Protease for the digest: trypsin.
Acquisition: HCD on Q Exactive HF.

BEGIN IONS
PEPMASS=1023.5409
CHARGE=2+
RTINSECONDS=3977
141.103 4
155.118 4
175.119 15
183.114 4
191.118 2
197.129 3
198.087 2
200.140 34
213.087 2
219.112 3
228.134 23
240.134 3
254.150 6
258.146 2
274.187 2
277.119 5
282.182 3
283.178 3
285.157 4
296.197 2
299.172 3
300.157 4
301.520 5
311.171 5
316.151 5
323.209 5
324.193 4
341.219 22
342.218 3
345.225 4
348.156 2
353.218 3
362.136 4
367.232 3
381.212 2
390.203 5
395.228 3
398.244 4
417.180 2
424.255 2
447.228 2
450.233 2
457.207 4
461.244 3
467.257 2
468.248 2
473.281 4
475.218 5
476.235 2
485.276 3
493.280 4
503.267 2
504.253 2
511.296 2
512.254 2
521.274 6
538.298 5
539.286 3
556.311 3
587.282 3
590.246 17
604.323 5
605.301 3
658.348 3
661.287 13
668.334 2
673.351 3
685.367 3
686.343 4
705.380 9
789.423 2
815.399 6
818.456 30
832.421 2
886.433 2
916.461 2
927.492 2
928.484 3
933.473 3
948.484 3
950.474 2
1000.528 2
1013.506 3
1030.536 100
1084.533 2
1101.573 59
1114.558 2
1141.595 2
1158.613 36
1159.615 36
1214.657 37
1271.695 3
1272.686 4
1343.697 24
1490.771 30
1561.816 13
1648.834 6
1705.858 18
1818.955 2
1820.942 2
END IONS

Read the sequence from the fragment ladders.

A precursor at m/z 1023.5409 with charge 2+ means a neutral mass of 2045.067 Da.

y ions read from the C-terminal end; the starting point is water plus a proton (19.018):
y1 175.119: +156.101 = R
y2 274.187: +99.068 = V
y3 345.225: +71.038 = A
y4 473.281: +128.056 = Q
y5 604.323: +131.042 = M
y6 705.380: +101.057 = T
y7 818.456: +113.076 = L/I
y8 933.473: +115.017 = D
y9 1030.536: +97.063 = P
y10 1101.573: +71.037 = A
y11 1214.657: +113.084 = L/I
y12 1343.697: +129.040 = E
y13 1490.771: +147.074 = F
y14 1561.816: +71.045 = A
y15 1648.834: +87.018 = S
y16 1705.858: +57.024 = G
y17 1818.955: +113.097 = L/I
Remaining mass between the last y ion and MH+: 227.12 = perhaps A + R, or L/I + N, or Q + V (order unknown)

b ladder as read from the N-terminus, with a proton (1.007) as the base:
b2 228.134: +227.127 = perhaps A + R, or L/I + N, or Q + V (order unknown)
b3 341.219: +113.085 = L/I
b4 398.244: +57.025 = G
b5 485.276: +87.032 = S
b6 556.311: +71.035 = A
b8 832.421: +276.110 = perhaps E + F (order unknown)

That gives [227.127 Da]LGSAFELAPDLTMQAVR; these steps do not settle the rest. L = Leu or Ile.

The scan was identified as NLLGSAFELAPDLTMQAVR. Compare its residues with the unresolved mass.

NL accounts for the 227.127 gap (calc. 227.127).
Whole peptide: calculated 2045.062 Da, measured 2045.067.

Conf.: very strong
Assignments: 175.119: y1, 191.118: AF-CO internal, 200.140: a2, 213.087: PD internal, 219.112: AF internal, 228.134: b2, 240.134: LGS-H2O internal, 258.146: LGS internal, 274.187: y2, 277.119: FE internal, 282.182: LAP internal, 299.172: QAV internal, 323.209: b3-H2O, 324.193: b3-NH3, 341.219: b3, 345.225: y3, 348.156: AFE internal, 381.212: b4-NH3, 390.203: FEL internal, 398.244: b4, 467.257: b5-H2O, 468.248: b5-NH3, 473.281: y4, 485.276: b5, 538.298: b6-H2O, 539.286: b6-NH3, 556.311: b6, 604.323: y5, 685.367: b7-H2O, 686.343: b7-NH3, 705.380: y6, 815.399: b8-NH3, 818.456: y7, 832.421: b8, 916.461: y8-NH3, 927.492: b9-H2O, 928.484: b9-NH3, 933.473: y8, 1013.506: y9-NH3, 1030.536: y9, 1101.573: y10, 1214.657: y11, 1343.697: y12, 1490.771: y13, 1561.816: y14, 1648.834: y15, 1705.858: y16, 1818.955: y17